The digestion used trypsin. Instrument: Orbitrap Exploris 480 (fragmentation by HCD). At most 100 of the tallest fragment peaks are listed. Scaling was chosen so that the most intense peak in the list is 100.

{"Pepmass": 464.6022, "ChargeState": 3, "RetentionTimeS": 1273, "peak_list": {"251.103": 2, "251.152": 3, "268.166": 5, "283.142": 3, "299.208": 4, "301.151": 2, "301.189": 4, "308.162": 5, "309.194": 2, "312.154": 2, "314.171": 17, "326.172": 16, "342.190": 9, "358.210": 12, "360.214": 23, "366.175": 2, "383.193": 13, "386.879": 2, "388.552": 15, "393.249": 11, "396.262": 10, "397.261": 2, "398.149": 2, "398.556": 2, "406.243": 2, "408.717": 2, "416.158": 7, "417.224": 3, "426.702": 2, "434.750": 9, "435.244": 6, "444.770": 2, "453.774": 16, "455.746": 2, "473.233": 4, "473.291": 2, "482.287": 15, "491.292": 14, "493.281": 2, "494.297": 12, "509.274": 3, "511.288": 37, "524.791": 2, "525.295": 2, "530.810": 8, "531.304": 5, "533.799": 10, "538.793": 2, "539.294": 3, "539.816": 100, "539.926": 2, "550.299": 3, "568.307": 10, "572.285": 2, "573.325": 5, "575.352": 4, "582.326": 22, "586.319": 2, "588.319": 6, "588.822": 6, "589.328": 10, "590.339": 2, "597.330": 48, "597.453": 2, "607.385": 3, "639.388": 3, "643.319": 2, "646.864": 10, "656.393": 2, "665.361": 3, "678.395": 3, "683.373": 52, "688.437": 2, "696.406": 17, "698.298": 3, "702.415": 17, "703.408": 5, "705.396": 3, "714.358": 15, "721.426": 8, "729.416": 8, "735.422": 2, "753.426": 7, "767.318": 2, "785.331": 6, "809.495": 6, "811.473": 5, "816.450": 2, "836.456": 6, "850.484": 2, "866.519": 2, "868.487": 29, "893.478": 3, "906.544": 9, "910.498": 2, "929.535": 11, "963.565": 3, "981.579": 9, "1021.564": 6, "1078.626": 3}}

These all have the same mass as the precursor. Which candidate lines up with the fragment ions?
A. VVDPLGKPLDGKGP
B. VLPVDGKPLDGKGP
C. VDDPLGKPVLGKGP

(A)

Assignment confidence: 99%
Assignments: y3 +KGP 301.189, y4 +G 358.210, y5 +D 473.233, y6 +L 586.319, y7 +P 683.373, y7++ 342.190, y8 +K 811.473, y8++ 406.243, y9 +G 868.487, y9++ 434.750, y10 +L 981.579, y10++ 491.292, y11 +P 1078.626, y11++ 539.816, y11+++ 360.214, y12++ +D 597.330, y12+++ 398.556, y13++ +V 646.864, b3 +VVD 314.171, y6-H2O 568.307, y7-H2O 665.361, y9-H2O 850.484, y10-H2O 963.565, y10-H2O++ 482.287, y11-H2O++ 530.810, y11-NH3++ 531.304, y12-H2O++ 588.319, y12-NH3++ 588.822, int PLG 268.166, int LGK 299.208, int DGK 301.151, int VDP 312.154, int DPL 326.172, int DPLG 383.193, int PLGK 396.262, int PLDGK 511.288